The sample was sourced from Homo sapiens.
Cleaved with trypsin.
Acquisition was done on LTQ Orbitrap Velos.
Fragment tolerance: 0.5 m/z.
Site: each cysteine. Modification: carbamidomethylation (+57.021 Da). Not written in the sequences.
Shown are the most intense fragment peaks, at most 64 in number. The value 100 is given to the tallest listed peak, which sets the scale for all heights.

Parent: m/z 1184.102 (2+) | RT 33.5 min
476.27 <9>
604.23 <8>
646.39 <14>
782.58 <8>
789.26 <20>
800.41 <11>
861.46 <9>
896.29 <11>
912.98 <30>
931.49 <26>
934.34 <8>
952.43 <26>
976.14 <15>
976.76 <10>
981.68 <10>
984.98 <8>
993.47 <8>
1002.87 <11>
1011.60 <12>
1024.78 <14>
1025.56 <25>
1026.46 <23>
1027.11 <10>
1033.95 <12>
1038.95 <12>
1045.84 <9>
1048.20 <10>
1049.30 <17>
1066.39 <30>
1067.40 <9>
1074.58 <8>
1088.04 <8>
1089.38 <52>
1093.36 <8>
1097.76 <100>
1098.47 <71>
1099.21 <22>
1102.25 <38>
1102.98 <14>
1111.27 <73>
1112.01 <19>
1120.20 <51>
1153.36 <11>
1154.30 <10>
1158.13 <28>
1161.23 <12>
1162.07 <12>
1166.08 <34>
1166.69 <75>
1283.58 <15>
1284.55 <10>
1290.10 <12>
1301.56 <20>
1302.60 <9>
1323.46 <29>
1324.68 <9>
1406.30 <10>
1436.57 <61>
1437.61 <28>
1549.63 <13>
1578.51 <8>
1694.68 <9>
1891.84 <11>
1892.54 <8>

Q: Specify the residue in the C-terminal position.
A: Lysine, K.

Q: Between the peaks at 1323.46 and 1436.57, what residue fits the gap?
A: Measured gap 113.11 versus residue mass 113.08: a match to leucine or isoleucine (L/I).

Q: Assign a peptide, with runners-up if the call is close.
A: ATPEQYQILKENYGQKEAEK
Assignment confidence: very strong
Other candidates: none found

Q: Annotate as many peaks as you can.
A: y4 476.27; y5 604.23; y7 789.26; y8 952.43; y9 1066.39; y11 1323.46; y12 1436.57; y13 1549.63; y16++ 984.98; y18++ 1097.76; b8 931.49; b11 1301.56; b13 1578.51; b16 1891.84; b19++ 1111.27; y8-H2O 934.34; b7-H2O 800.41; b11-H2O 1283.58; y9-NH3 or y17++ 1049.30; y9 isotope 1067.40; b11 isotope 1302.60; y12 isotope 1437.61